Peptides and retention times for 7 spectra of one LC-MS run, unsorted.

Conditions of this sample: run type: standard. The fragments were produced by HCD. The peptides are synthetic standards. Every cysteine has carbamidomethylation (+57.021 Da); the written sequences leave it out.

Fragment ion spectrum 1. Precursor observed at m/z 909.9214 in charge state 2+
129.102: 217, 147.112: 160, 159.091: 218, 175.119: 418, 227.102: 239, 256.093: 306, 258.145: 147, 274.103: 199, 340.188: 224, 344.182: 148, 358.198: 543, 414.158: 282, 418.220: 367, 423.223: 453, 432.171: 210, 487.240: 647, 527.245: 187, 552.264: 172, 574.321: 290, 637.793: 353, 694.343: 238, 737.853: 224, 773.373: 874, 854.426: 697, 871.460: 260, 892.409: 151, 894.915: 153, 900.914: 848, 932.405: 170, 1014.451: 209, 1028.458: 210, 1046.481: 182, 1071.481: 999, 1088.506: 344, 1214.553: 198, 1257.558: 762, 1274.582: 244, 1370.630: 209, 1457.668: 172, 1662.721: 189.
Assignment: GSEASLWGCPAERWGR
Certainty: 99%
Fragment assignments:
* 1071.481 = y9-17
* 773.373 = y13^2
* 900.914 = precursor-18^2
* 1257.558 = y10-17
* 854.426 = y7-17
* 175.119 = y1
* 418.220 = y3
* 637.793 = y10^2
* 1088.506 = y9
* 256.093 = b3-18
* 574.321 = y4
* 414.158 = b5-18
* 871.460 = y7
* 1274.582 = y10
* 694.343 = y11^2
* 737.853 = y12^2
* 159.091 = immonium W
* 432.171 = b5
* 1014.451 = y8-17
* 1370.630 = y11-17
* 274.103 = b3
* 527.245 = b6-18
* 1457.668 = y12-17
tR = 36.4 min

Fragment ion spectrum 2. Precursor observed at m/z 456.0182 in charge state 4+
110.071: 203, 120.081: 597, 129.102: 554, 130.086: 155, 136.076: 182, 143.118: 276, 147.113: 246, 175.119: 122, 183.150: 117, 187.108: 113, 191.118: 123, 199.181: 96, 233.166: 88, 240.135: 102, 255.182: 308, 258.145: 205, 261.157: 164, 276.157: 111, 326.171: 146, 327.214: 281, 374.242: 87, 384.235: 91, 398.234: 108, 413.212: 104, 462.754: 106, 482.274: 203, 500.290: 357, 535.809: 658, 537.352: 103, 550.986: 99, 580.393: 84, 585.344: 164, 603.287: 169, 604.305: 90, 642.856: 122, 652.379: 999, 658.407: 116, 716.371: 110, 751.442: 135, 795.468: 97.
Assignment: GLRPLDVAFLRAVHEK
Certainty: 99%
Fragment assignments:
* 652.379 = b6
* 535.809 = y9^2
* 120.081 = immonium F
* 129.102 = y1-18
* 500.290 = y8^2
* 327.214 = b3
* 143.118 = a2
* 147.113 = y1
* 258.145 = y2-18
* 482.274 = int RPLD
* 110.071 = immonium H
* 585.344 = y10^2
* 130.086 = y1-17
* 326.171 = int PLD
* 751.442 = b7
* 642.856 = y11^2
* 276.157 = y2
* 413.212 = y3
* 537.352 = b5
* 550.986 = y14^3
tR = 39.8 min

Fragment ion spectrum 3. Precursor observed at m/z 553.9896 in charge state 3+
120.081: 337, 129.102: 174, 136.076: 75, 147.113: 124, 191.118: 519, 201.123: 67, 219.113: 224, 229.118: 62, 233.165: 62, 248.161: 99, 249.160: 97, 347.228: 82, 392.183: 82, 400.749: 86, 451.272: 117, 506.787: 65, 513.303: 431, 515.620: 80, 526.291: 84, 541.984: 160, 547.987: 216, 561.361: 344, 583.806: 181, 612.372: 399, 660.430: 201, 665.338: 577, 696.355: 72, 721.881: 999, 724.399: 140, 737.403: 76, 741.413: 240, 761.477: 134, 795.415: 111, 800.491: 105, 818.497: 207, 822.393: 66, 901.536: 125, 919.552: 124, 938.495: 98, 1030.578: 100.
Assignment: KAEALVETGTVTLSIK
Certainty: 99%
Fragment assignments:
* 513.303 = b5
* 612.372 = b6
* 561.361 = y5
* 741.413 = b7
* 547.987 = precursor-18^3
* 818.497 = y8
* 660.430 = y6
* 129.102 = y1-18
* 761.477 = y7
* 901.536 = y9-18
* 147.113 = y1
* 919.552 = y9
* 451.272 = y9-18^2
* 800.491 = y8-18
* 1030.578 = y10-18
* 400.749 = y8-18^2
* 347.228 = y3
* 201.123 = int TV
* 229.118 = int VE
tR = 37.6 min

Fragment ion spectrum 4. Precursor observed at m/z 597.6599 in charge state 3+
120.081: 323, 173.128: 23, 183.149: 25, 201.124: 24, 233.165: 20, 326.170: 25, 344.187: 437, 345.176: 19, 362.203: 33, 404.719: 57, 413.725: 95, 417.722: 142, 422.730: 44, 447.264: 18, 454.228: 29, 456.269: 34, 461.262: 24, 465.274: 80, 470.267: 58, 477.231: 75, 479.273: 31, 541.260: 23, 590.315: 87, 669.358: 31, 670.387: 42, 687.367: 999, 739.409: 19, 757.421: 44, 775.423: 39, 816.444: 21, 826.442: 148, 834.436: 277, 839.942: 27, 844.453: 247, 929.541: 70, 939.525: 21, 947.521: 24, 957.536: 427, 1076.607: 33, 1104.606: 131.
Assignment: IERSLASSLFPLDQSK
Certainty: 99%
Fragment assignments:
* 687.367 = y6
* 344.187 = y6^2
* 957.536 = b9
* 120.081 = immonium F
* 834.436 = y7
* 844.453 = b8
* 826.442 = b8-18
* 417.722 = y7^2
* 1104.606 = b10
* 413.725 = b8-18^2
* 590.315 = y5
* 477.231 = y4
* 929.541 = a9
* 470.267 = b9-18^2
* 422.730 = b8^2
* 757.421 = b7
* 670.387 = b6
* 1076.607 = a10
* 362.203 = y3
* 669.358 = y6-18
* 479.273 = b9^2
* 454.228 = int PLDQ
* 326.170 = int PLD
* 947.521 = y8
* 201.124 = int SL
* 173.128 = int SL-28
* 541.260 = int PLDQS
* 939.525 = b9-18
* 345.176 = y3-17
* 739.409 = b7-18
tR = 43.7 min

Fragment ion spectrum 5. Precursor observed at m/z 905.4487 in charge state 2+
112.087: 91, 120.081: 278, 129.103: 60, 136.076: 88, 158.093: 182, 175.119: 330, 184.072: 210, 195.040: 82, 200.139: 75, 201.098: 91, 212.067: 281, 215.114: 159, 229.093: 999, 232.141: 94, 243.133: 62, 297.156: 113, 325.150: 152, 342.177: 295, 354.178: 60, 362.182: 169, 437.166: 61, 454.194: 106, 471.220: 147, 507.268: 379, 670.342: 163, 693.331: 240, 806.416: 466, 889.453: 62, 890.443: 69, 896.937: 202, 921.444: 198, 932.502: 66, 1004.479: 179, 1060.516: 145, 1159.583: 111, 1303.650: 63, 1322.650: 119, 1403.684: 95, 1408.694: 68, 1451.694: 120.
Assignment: NNIEYVRDIGEGAFGR
Certainty: 99%
Fragment assignments:
* 229.093 = b2
* 806.416 = y8
* 507.268 = y5
* 175.119 = y1
* 342.177 = b3
* 212.067 = b2-17
* 120.081 = immonium F
* 693.331 = y7
* 896.937 = precursor-17^2
* 921.444 = y9
* 158.093 = y1-17
* 1004.479 = b8
* 362.182 = y3-17
* 670.342 = y12^2
* 215.114 = y2-17
* 325.150 = b3-17
* 471.220 = b4
* 1060.516 = y10-17
* 1451.694 = y13-17
* 1322.650 = y12-17
* 1159.583 = y11-17
* 454.194 = b4-17
* 232.141 = y2
* 201.098 = a2
* 112.087 = immonium R-17
* 136.076 = immonium Y
* 889.453 = b7
* 243.133 = int IE
tR = 37.6 min

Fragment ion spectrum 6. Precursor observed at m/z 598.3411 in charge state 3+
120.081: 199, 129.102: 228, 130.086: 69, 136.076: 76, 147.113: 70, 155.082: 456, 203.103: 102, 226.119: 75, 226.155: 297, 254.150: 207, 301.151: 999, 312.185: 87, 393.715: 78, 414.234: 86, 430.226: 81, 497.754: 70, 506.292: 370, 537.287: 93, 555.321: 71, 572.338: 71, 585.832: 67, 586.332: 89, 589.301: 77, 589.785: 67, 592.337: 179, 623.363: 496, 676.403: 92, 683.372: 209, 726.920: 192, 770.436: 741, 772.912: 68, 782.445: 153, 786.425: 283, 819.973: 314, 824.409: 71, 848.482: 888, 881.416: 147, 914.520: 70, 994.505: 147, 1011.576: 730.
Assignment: PGVSTLQVPKYPLHTR
Certainty: 99%
Fragment assignments:
* 848.482 = y15^2
* 770.436 = y13^2
* 1011.576 = y8
* 623.363 = y5
* 155.082 = b2
* 506.292 = y8^2
* 819.973 = y14^2
* 226.155 = a3
* 786.425 = y6
* 683.372 = b7
* 254.150 = b3
* 726.920 = y12^2
* 592.337 = precursor-18^3
* 782.445 = b8
* 676.403 = y11^2
* 586.332 = b11^2 13C
* 312.185 = y5^2
* 393.715 = y6^2
* 136.076 = immonium Y
* 555.321 = b6
* 914.520 = y7
* 585.832 = b11^2
tR = 32.2 min

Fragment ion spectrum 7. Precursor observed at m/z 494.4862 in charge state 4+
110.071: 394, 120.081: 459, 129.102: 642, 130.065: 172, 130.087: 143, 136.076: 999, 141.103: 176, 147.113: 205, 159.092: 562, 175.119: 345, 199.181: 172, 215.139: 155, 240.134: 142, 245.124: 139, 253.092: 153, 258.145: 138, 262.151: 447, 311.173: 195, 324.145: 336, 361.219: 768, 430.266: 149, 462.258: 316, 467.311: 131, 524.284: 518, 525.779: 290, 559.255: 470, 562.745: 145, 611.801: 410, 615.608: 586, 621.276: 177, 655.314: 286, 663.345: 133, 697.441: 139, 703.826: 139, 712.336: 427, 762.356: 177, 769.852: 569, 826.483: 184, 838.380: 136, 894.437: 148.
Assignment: LWHDNSGDRPSWYVSR
Certainty: 99%
Fragment assignments:
* 136.076 = immonium Y
* 361.219 = y3
* 769.852 = y13^2
* 159.092 = immonium W
* 524.284 = y4
* 559.255 = y14^3
* 262.151 = y2
* 712.336 = y12^2
* 611.801 = y10^2
* 110.071 = immonium H
* 175.119 = y1
* 324.145 = int WH
* 525.779 = y8^2
* 655.314 = y11^2
* 621.276 = y15^3
* 253.092 = int HD
* 894.437 = y7
* 703.826 = y12-17^2
* 245.124 = y2-17
* 838.380 = y14^2
tR = 30.5 min